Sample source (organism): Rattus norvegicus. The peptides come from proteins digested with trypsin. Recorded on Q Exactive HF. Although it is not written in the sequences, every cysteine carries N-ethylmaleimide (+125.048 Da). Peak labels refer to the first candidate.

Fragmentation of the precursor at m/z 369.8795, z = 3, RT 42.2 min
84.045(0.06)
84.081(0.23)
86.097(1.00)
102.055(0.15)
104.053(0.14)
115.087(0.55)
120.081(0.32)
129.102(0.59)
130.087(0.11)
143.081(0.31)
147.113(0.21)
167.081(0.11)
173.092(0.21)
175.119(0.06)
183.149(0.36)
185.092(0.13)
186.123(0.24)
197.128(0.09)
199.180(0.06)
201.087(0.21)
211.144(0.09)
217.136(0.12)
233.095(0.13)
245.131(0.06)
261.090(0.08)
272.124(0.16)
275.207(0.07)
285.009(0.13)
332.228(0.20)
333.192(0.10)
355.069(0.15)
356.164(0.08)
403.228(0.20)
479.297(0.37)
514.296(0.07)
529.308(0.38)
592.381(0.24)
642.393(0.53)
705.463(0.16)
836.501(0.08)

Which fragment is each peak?
imm(E-H2O) 84.045, imm(K-NH3) 84.081, imm(L/I) 86.097, imm(E) 102.055, imm(M) 104.053, a2 115.087, imm(F) 120.081, y1-H2O 129.102, y1-NH3 130.087, b2 143.081, y1 147.113, internal AE-CO 173.092, internal GK 186.123, internal AE 201.087, internal ML-CO 217.136, internal EM-CO 233.095, internal ML 245.131, internal EM 261.090, b3 272.124, y2 275.207, y3 332.228, internal FGK 333.192, y4 479.297, y5 592.381, y6 705.463, y7 836.501

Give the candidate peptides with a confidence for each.
AAEMLLFGKK - 99%

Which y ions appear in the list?
y1, y2, y3, y4, y5, y6 and y7.

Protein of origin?
Enoyl-CoA delta isomerase 2 (Eci2, Q5XIC0), residues 293 to 302 (not unique: other genes encoding it, 1).

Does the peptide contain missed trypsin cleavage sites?
Yes, 1; the enzyme did not cut after K9.

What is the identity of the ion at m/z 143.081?
mz=143.081; ion=b2; description=the first 2 residues (AA), charge 1+